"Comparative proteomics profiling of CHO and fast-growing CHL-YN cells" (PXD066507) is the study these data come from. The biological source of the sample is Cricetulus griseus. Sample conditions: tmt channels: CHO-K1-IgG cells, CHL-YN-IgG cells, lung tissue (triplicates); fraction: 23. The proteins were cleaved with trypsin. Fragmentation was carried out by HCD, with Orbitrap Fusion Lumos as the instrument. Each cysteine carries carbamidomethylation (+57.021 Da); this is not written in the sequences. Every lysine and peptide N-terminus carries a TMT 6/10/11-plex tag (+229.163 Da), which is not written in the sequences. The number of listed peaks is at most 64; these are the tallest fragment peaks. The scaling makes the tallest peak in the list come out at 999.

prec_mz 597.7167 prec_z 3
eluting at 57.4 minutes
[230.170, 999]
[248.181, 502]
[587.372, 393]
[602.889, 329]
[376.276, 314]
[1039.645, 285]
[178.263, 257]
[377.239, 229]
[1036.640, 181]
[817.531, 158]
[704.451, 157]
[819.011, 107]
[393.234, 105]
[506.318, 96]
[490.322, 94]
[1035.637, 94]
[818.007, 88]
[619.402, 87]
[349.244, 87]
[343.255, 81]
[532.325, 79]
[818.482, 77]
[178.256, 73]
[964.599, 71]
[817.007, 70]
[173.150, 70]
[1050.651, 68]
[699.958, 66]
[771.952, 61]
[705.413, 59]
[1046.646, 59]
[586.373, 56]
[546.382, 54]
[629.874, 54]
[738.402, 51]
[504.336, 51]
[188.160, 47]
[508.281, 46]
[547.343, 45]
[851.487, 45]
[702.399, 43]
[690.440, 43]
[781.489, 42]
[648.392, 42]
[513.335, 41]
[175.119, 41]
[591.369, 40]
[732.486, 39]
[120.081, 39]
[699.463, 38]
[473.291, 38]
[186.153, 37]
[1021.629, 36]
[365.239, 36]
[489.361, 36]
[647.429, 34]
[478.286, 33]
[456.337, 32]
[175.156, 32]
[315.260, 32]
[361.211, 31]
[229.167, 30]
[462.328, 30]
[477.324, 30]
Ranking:
1. YLILKDPNK [99%]
Mods: only the fixed ones | Theoretical neutral mass: 1790.1274 Da | Precursor mass error: +0.5 ppm | Matched intensity: 41% | Bond coverage: 8 of 8 | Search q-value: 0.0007 | Organism: Cricetulus griseus | Residues whose order the peaks leave open: none
What each peak is: 376.276 is y1 | 490.322 is y2 | 587.372 is y3 | 702.399 is y4 | 699.958 is y8^2 | 393.234 is b1 | 506.318 is b2 | 619.402 is b3 | 732.486 is b4 | 602.889 is b6^2 | 473.291 is y2-17 | 365.239 is a1 | 586.373 is internal LKD | 699.463 is internal ILKD | 230.170 is tag ion